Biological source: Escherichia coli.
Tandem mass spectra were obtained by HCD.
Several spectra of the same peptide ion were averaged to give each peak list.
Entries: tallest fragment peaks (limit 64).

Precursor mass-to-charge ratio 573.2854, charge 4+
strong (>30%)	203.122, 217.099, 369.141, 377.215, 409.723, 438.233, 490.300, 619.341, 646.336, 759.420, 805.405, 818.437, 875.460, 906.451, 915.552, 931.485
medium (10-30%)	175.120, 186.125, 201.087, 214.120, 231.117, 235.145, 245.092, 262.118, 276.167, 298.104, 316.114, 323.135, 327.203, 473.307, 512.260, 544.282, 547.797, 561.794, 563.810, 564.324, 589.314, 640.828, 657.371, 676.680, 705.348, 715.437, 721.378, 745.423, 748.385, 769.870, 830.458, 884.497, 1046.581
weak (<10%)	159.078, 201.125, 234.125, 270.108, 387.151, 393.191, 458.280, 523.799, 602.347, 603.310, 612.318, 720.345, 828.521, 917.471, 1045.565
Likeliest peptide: FNPPK(cm)VEGKDDVTGEELTTR
Certainty: near certain, 99%
Theoretical neutral mass: 2289.1125 Da
Explained intensity: 23%
Cleavages seen: 9 of 19
Protein match: Adenylate kinase (adk, P69441)
Order not fixed by the main ion series: F1-N2, P3-V12
Peak labels: 175.120 is y(1)+ | 276.167 is y(2)+ | 377.215 is y(3)+ | 490.300 is y(4)+ | 619.341 is y(5)+ | 748.385 is y(6)+ | 805.405 is y(7)+ | 906.451 is y(8)+ | 262.118 is b(2)+ | 245.092 is b(2)-NH3+ | 234.125 is a(2)+ | 298.104 is int GEE-H2O | 316.114 is int GEE